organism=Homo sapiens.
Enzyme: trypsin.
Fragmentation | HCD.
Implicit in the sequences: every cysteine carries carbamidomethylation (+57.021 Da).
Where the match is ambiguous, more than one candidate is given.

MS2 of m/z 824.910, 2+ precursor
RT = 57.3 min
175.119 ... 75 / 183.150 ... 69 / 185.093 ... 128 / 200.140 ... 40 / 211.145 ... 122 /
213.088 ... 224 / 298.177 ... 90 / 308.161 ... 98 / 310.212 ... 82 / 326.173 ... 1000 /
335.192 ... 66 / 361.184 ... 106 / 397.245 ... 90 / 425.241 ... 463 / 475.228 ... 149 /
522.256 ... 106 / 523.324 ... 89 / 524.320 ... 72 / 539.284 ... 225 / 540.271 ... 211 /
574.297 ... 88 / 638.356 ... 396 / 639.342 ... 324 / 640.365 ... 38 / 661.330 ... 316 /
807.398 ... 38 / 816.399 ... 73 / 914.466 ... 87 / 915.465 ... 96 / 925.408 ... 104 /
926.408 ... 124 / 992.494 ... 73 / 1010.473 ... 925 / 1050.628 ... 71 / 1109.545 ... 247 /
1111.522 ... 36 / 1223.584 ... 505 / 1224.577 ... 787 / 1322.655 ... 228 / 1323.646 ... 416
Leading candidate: DPIVNVWYSVNGER as its M+1 isotope 0.80 / DPIVN[Deamidated]VWYSVNGER 0.10
Source protein: Eukaryotic translation initiation factor 3 subunit I (EIF3I, Q13347)
Measured neutral mass: 1647.805 Da (M+1 peak)
Peak assignments under the best match:
- y1, 175.12
- y3, 361.18
- y4, 475.23
- y5, 574.30
- y6, 661.33
- y8, 1010.47
- y9, 1109.55
- y10, 1223.58
- y11, 1322.66
- b2, 213.09
- b3, 326.17
- b4, 425.24
- b5, 539.28
- b6, 638.36
- b3-H2O, 308.16
- b5-NH3, 522.26
- a2, 185.09
- a3, 298.18
- a4, 397.25
- int PI-CO, 183.15
- int PI, 211.15
- int PIV, 310.21
- int PIVNV, 523.32
- y10 isotope, 1224.58